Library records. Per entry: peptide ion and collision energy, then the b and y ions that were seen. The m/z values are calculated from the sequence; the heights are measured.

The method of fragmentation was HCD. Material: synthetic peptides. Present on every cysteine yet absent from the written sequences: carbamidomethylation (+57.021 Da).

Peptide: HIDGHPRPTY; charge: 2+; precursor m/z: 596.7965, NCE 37
(251.150,350) b(2)
(283.129,24) y(2)
(366.177,54) b(3)
(380.182,118) y(3)
(385.701,15) y(6)^2
(407.209,18) b(7)^2
(414.212,9) y(7)^2
(423.199,69) b(4)
(471.725,24) y(8)^2
(528.267,30) y(9)^2
(536.283,36) y(4)
(560.258,84) b(5)
(633.336,490) y(5)
(770.394,59) y(6)
(813.411,17) b(7)
(827.416,662) y(7)
(942.443,1000) y(8)
(1011.512,16) b(9)
(1055.527,397) y(9)

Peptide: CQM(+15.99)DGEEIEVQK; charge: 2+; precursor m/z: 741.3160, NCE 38
(147.113,661) y(1)
(275.171,963) y(2)
(289.096,977) b(2)
(374.240,1000) y(3)
(436.132,67) b(3)
(503.282,915) y(4)
(616.366,361) y(5)
(745.409,281) y(6)
(866.266,70) b(7)
(874.452,87) y(7)
(931.473,363) y(8)
(1046.500,453) y(9)
(1193.535,73) y(10)

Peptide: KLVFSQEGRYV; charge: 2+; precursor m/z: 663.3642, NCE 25
(118.086,15) y(1)
(242.186,285) b(2)
(281.150,55) y(2)
(341.255,462) b(3)
(437.251,22) y(3)
(488.323,248) b(4)
(493.241,34) y(8)^2
(494.272,280) y(4)
(523.293,244) b(9)^2
(542.775,43) y(9)^2
(575.355,81) b(5)
(599.317,59) y(10)^2
(604.825,370) b(10)^2
(623.315,168) y(5)
(703.414,52) b(6)
(751.373,195) y(6)
(832.456,157) b(7)
(838.405,600) y(7)
(985.474,1000) y(8)
(1084.542,917) y(9)
(1197.626,431) y(10)

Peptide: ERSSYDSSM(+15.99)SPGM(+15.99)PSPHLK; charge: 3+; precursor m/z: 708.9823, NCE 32
(147.113,125) y(1)
(260.197,140) y(2)
(339.700,145) y(6)^2
(490.255,1000) y(9)^2
(494.309,383) y(4)
(533.771,339) y(10)^2
(678.393,968) y(6)
(738.305,479) b(6)
(825.337,179) b(7)
(882.450,191) y(8)
(912.369,315) b(8)
(979.503,811) y(9)
(1059.405,192) b(9)
(1066.535,124) y(10)
(1146.437,392) b(10)

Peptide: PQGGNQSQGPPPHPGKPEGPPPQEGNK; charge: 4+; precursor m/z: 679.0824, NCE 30
(147.113,232) y(1)
(226.119,1000) b(2)
(261.156,60) y(2)
(283.140,204) b(3)
(318.177,206) y(3)
(340.162,49) b(4)
(385.196,39) y(7)^2
(433.722,265) y(8)^2
(447.220,66) y(4)
(454.204,137) b(5)
(462.233,65) y(9)^2
(555.950,172) y(16)^3
(575.278,299) y(5)
(575.280,299) y(11)^2
(582.263,366) b(6)
(588.301,307) y(17)^3
(620.651,781) y(18)^3
(639.659,762) y(19)^3
(641.800,443) b(13)^2
(648.982,59) b(20)^3
(667.839,143) y(13)^2
(669.295,176) b(7)
(672.331,203) y(6)
(681.333,84) b(21)^3
(682.345,133) y(20)^3
(711.355,269) y(21)^3
(716.365,965) y(14)^2
(754.042,67) y(22)^3
(769.384,353) y(7)
(782.884,114) b(16)^2
(784.894,241) y(15)^2
(797.354,118) b(8)
(799.384,225) b(24)^3
(811.063,71) y(24)^3
(818.391,68) b(25)^3
(830.070,789) y(25)^3
(831.411,92) b(17)^2
(833.421,609) y(16)^2
(854.375,378) b(9)
(866.437,167) y(8)
(881.947,766) y(17)^2
(923.458,156) y(9)
(924.443,191) b(19)^2
(930.474,411) y(18)^2
(958.984,675) y(19)^2
(1023.014,109) y(20)^2
(1066.530,68) y(21)^2
(1149.553,88) y(11)
(1431.723,54) y(14)

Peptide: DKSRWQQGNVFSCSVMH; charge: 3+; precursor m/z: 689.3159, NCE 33
(156.077,1000) y(1)
(244.129,29) b(2)
(244.135,29) b(4)^2
(287.117,258) y(2)
(386.186,46) y(3)
(401.204,41) b(6)^2
(434.178,37) y(7)^2
(473.218,53) y(4)
(493.744,25) b(8)^2
(550.765,198) b(9)^2
(600.299,75) b(10)^2
(633.248,80) y(5)
(720.280,179) y(6)
(801.400,57) b(6)
(867.349,180) y(7)
(911.909,35) y(15)^2
(929.459,24) b(7)
(966.417,32) y(8)

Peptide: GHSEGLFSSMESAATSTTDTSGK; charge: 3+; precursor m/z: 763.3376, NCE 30
(147.113,167) y(1)
(195.088,143) b(2)
(204.134,139) y(2)
(282.120,47) b(3)
(291.166,187) y(3)
(364.672,72) b(7)^2
(392.214,354) y(4)
(507.241,227) y(5)
(581.268,365) b(6)
(581.745,44) b(11)^2
(608.289,320) y(6)
(660.780,53) b(13)^2
(709.336,388) y(7)
(728.336,374) b(7)
(796.368,768) y(8)
(815.368,251) b(8)
(897.416,990) y(9)
(902.400,299) b(9)
(968.453,1000) y(10)
(1033.441,219) b(10)
(1039.490,314) y(11)
(1126.522,320) y(12)
(1162.483,75) b(11)
(1255.565,147) y(13)

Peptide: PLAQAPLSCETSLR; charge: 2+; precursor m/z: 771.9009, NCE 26
(175.119,27) y(1)
(211.144,155) b(2)
(282.181,167) b(3)
(288.203,7) y(2)
(375.235,10) y(3)
(410.240,195) b(4)
(476.283,18) y(4)
(481.277,345) b(5)
(531.766,75) y(9)^2
(567.285,39) y(10)^2
(605.325,10) y(5)
(631.314,10) y(11)^2
(666.832,48) y(12)^2
(691.414,22) b(7)
(723.375,11) y(13)^2
(765.356,34) y(6)
(778.446,6) b(8)
(852.388,65) y(7)
(965.472,33) y(8)
(1062.525,1000) y(9)
(1133.562,298) y(10)
(1261.620,129) y(11)
(1332.658,162) y(12)